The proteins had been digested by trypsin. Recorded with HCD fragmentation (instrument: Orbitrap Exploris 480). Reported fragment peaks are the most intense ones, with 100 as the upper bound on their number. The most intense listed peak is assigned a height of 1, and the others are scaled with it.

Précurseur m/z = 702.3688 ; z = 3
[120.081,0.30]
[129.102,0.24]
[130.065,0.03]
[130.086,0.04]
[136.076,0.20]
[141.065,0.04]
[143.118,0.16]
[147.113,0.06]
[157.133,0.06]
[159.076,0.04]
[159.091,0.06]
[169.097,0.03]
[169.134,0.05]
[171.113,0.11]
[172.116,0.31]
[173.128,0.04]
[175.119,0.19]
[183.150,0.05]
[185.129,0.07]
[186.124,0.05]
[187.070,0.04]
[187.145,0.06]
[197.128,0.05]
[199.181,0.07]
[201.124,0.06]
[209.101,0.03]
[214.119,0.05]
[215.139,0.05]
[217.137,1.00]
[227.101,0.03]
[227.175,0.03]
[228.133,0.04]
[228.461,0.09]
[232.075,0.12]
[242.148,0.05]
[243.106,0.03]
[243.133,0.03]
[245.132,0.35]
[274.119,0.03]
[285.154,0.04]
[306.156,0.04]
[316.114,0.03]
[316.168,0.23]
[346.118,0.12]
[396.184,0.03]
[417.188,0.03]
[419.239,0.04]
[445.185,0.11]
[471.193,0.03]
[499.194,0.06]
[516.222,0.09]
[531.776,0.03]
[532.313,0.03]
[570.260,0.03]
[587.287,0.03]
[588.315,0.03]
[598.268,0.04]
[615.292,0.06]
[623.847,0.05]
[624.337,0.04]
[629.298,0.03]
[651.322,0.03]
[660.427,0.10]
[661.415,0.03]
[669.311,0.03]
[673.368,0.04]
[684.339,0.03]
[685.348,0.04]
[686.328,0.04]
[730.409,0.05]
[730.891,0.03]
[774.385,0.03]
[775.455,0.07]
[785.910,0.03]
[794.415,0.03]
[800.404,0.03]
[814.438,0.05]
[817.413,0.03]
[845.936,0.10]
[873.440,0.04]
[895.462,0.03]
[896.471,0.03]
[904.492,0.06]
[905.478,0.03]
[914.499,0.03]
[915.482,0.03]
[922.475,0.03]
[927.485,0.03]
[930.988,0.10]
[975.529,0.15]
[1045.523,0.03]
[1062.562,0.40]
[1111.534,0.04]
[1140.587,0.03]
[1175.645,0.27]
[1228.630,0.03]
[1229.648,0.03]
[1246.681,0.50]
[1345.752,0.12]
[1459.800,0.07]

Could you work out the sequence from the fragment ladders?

A precursor at m/z 702.3688 with charge 3+ means a neutral mass of 2104.085 Da.

y ladder as read from the C-terminus, with water plus a proton (19.018) as the base:
y1 175.119: +156.101 = R
y2 306.156: +131.037 = M
y3 419.239: +113.083 = L/I
y5 660.427: +241.188 = a gap that could be K + L/I
y6 775.455: +115.028 = D
y7 904.492: +129.037 = E
y8 975.529: +71.037 = A
y9 1062.562: +87.033 = S
y10 1175.645: +113.083 = L/I
y11 1246.681: +71.036 = A
y12 1345.752: +99.071 = V
y13 1459.800: +114.048 = N
Taking the last y ion from MH+ leaves 645.29 = a gap of unknown composition

b series | from N-terminus | start H+ (1.007):
b2 245.132: +244.125 = a gap that could be F + P, or L/I + M
b3 316.168: +71.036 = A

The complement of y 1459.800 lies 330.13 from b 316.168: a gap of unknown composition

That gives [gap 244.125]A[gap 330.13]NVALSAED[gap 241.188]LMR; these steps do not settle the rest. L stands for leucine or isoleucine, which have the same mass.

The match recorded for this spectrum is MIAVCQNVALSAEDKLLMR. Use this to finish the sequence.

244.125 Da is MI, whose residues add up to 244.125.
330.13 Da is VCQ, whose residues add up to 330.136.
241.188 Da is KL, whose residues add up to 241.179.
Total: 2104.084 Da calculated, 2104.085 Da from the precursor.

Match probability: 0.99
Fragment ions: {"217.137": "a2", "1246.681": "y11", "1062.562": "y9", "245.132": "b2", "1175.645": "y10", "316.168": "b3", "175.119": "y1", "143.118": "int(AV-CO)", "975.529": "y8", "1345.752": "y12", "346.118": "int(CQN)", "232.075": "int(CQ)", "445.185": "int(VCQN)", "171.113": "int(AV)", "660.427": "y5", "930.988": "y17++", "845.936": "y15++", "185.129": "int(IA)", "1459.800": "y13", "199.181": "int(LL-CO)", "775.455": "y6", "157.133": "int(IA-CO)", "904.492": "y7", "201.124": "int(LS)", "214.119": "int(NV)", "730.409": "y13++", "186.124": "int(NV-CO)", "623.847": "y11++", "419.239": "y3", "673.368": "y12++", "306.156": "y2", "159.076": "int(SA)", "285.154": "int(NVA)", "141.065": "int(SA-H2O)", "173.128": "int(LS-CO)", "243.106": "int(QN)", "794.415": "y14++", "227.175": "int(LL)", "785.910": "y14-NH3++", "588.315": "y10++", "531.776": "y9++", "1045.523": "y9-NH3", "316.114": "int(AED)", "1229.648": "y11-NH3", "922.475": "y17-NH3++", "895.462": "y16++"}